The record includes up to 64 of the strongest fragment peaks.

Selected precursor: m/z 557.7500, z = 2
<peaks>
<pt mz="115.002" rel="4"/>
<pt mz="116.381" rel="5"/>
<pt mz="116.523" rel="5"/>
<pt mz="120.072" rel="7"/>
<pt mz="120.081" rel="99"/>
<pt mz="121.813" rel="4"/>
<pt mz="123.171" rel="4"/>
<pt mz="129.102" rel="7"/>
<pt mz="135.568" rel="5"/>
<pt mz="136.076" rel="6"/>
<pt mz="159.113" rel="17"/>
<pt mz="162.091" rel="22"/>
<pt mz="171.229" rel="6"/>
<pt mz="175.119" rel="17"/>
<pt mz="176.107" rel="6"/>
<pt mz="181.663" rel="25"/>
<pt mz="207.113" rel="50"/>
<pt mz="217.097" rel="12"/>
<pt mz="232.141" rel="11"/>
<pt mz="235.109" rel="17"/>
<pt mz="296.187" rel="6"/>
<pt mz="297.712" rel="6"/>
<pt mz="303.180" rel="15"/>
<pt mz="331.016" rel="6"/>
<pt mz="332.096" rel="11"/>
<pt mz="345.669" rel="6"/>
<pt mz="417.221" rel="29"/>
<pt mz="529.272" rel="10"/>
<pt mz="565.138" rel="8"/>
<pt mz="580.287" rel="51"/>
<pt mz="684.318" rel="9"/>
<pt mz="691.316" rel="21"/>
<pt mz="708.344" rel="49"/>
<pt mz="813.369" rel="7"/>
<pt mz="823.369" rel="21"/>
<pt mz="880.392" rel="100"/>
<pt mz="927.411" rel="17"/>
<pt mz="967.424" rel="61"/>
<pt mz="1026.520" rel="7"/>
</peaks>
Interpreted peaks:
  175.119 y1 +R
  232.141 y2 +G
  303.180 y3 +A
  417.221 y4 +N
  580.287 y5 +Y
  708.344 y6 +Q
  823.369 y7 +D
  880.392 y8 +G
  967.424 y9 +S
  235.109 b2 +FS
  691.316 y6-NH3
  217.097 b2-H2O
  207.113 a2
  120.081 immonium F
  136.076 immonium Y
Candidate peptides: {"FSGDQYNAGR": 0.99}
Chemical formula: C47H67N15O17
Explained intensity: 73%
Cleavages seen: 9 of 9
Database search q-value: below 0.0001
Protein match: Peptidoglycan endopeptidase RipB (ripB, P9WHU5)
Protein positions: 170-179
Protein's organism: Mycobacterium tuberculosis
Neutral mass: 1113.485 Da
Residues the ladder does not order: none

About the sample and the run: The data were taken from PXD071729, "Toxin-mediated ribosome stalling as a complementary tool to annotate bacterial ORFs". Source organism: Mycobacterium tuberculosis H37Rv. Protease used: trypsin. Data were collected on Orbitrap Eclipse.